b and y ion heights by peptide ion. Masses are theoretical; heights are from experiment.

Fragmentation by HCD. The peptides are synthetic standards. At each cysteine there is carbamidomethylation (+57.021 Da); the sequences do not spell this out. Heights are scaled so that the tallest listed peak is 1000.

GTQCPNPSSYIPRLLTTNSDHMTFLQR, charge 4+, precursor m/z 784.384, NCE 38
159.076 = 160 b2
175.119 = 770 y1
287.135 = 240 b3
303.178 = 130 y2
416.262 = 120 y3
447.166 = 180 b4
466.742 = 210 y7(2+)
563.330 = 250 y4
664.378 = 700 y5
675.317 = 60 y11(2+)
725.841 = 40 y12(2+)
795.418 = 620 y6
826.425 = 130 y21(3+)
842.927 = 40 b15(2+)
916.975 = 50 y15(2+)
932.477 = 1000 y7
943.975 = 40 b17(2+)
965.502 = 260 y16(2+)
1022.044 = 130 y17(2+)
1047.504 = 100 y8
1103.576 = 130 y18(2+)
1134.536 = 90 y9
1147.092 = 190 y19(2+)
1190.608 = 260 y20(2+)
1239.134 = 540 y21(2+)
1248.579 = 50 y10
1296.155 = 60 y22(2+)
1349.627 = 50 y11
1450.674 = 60 y12
1563.758 = 50 y13
1676.842 = 50 y14

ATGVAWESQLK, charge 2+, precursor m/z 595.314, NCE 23
147.113 = 60 y1
173.092 = 200 b2
230.114 = 80 b3
260.197 = 50 y2
329.182 = 360 b4
388.255 = 30 y3
395.708 = 20 y6(2+)
400.219 = 200 b5
431.227 = 60 y7(2+)
475.287 = 140 y4
480.761 = 20 y8(2+)
509.272 = 100 y9(2+)
559.796 = 110 y10(2+)
586.298 = 470 b6
604.330 = 250 y5
715.341 = 40 b7
790.409 = 610 y6
861.446 = 1000 y7
930.432 = 20 b9
960.515 = 60 y8
1017.536 = 330 y9
1043.516 = 30 b10

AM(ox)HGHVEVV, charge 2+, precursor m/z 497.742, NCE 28
118.086 = 130 y1
217.155 = 200 y2
219.080 = 50 b2
325.147 = 120 b6(2+)
389.669 = 1000 b7(2+)
439.203 = 430 b8(2+)
550.219 = 120 b5
649.287 = 110 b6
776.405 = 120 y7
778.330 = 380 b7
877.398 = 100 b8

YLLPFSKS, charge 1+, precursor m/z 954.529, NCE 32
234.145 = 80 y2
277.155 = 340 b2
321.177 = 220 y3
390.239 = 50 b3
468.245 = 70 y4
487.292 = 40 b4
565.298 = 1000 y5
678.382 = 160 y6
721.392 = 30 b6

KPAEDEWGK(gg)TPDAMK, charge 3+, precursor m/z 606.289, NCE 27
147.113 = 310 y1
226.155 = 50 b2
271.134 = 90 b5(2+)
278.153 = 100 y2
281.139 = 70 y5(2+)
297.192 = 90 b3
331.663 = 40 y6(2+)
349.190 = 220 y3
452.731 = 220 y7(2+)
464.217 = 60 y4
481.242 = 190 y8(2+)
541.262 = 230 b5
561.270 = 1000 y5
574.282 = 200 y9(2+)
578.275 = 270 b9(2+)
628.799 = 190 b10(2+)
662.318 = 970 y6
670.304 = 550 b6
734.839 = 80 b12(2+)
796.357 = 110 y13(2+)
835.878 = 180 b14(2+)
844.883 = 590 y14(2+)
856.384 = 280 b7
904.456 = 180 y7
913.405 = 300 b8
961.477 = 370 y8
1147.556 = 40 y9

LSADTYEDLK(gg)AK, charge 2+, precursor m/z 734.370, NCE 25
147.113 = 140 y1
201.123 = 310 b2
218.150 = 220 y2
272.160 = 30 b3
387.187 = 260 b4
460.288 = 250 y3
488.235 = 190 b5
490.756 = 40 y7(2+)
541.280 = 110 y8(2+)
573.372 = 210 y4
598.793 = 150 y9(2+)
625.799 = 60 b10(2+)
634.312 = 400 y10(2+)
651.298 = 80 b6
677.828 = 520 y11(2+)
688.399 = 400 y5
780.341 = 50 b7
817.441 = 850 y6
895.368 = 100 b8
980.505 = 1000 y7
1008.452 = 40 b9
1081.552 = 670 y8
1196.579 = 540 y9
1250.590 = 110 b10
1267.616 = 480 y10
1321.627 = 70 b11
1354.649 = 200 y11

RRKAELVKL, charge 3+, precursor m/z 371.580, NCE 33
132.102 = 345 y1
157.108 = 24 b2(2+)
221.156 = 36 b3(2+)
256.674 = 24 b4(2+)
260.197 = 107 y2
313.210 = 36 b2
321.196 = 1000 b5(2+)
359.265 = 12 y3
377.738 = 810 b6(2+)
427.272 = 655 b7(2+)
491.319 = 476 b8(2+)
512.342 = 24 b4
641.384 = 107 b5
754.468 = 167 b6
853.537 = 36 b7